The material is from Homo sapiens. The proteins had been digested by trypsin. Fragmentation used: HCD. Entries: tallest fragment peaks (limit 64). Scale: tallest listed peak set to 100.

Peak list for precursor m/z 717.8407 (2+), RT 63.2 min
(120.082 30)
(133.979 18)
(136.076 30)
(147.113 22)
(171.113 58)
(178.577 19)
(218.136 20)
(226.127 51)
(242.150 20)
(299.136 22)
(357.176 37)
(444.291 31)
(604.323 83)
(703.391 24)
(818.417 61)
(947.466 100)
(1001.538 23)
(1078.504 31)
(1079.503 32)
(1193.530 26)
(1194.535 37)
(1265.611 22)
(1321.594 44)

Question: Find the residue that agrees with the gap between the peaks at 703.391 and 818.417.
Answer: The observed gap, 115.026, agrees with the residue mass of aspartate (D), 115.027.

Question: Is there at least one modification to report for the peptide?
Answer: Yes, carbamidomethylation on C9.

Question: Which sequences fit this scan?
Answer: LGADMEDVC(cam)GRLV 99%

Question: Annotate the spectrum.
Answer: 171.113: b2 | 242.150: b3 | 357.176: b4 | 444.291: y4 | 604.323: y5 | 703.391: y6 | 818.417: y7 | 947.466: y8 | 1078.504: y9 | 1079.503: y9 13C | 1193.530: y10 | 1194.535: y10 13C | 1321.594: y12

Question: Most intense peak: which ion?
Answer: m/z 947.466 is due to y8, that is, the last 8 residues (EDVCGRLV), charge 1+.

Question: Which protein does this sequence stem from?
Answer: Apolipoprotein E (APOE, P02649), residues 122 to 134.

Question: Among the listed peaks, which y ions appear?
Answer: y4, y5, y6, y7, y8, y9, y10 and y12.

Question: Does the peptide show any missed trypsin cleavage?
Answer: 1 in total, after R11.